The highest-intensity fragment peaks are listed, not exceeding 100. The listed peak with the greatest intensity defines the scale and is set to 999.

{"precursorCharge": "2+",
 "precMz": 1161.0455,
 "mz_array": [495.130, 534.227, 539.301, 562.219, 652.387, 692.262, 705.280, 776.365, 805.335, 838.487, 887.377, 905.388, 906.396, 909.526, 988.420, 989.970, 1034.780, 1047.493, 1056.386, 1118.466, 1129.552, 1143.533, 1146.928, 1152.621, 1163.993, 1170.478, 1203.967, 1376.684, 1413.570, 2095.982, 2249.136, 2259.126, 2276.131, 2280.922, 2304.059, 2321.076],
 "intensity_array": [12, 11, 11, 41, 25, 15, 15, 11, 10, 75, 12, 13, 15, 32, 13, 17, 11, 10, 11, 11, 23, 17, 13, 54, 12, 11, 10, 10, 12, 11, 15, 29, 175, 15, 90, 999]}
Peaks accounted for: 539.301 y4 | 652.387 y5 | 838.487 y7 | 909.526 y8 | 1152.621 y10 | 562.219 b5 | 905.388 b8 | 1056.386 b9 | 887.377 b8-H2O | 2321.076 prec | 906.396 b8 isotope
Hits:
1) VEDM[Oxidation]AELTC[Trioxidation]LNEASVLHNLR [tentative]

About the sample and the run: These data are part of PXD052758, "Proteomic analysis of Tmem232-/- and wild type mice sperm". Species: Mus musculus. Sample details: material: sperm from caudal epididymis; time: 8 weeks old; multiplexed genotypes: Tmem232 knockout and wild type. Proteolysis was carried out with trypsin. Note that the instrument was timsTOF Pro. Where isotope peaks gave a fragment's charge, it was converted to its singly charged m/z.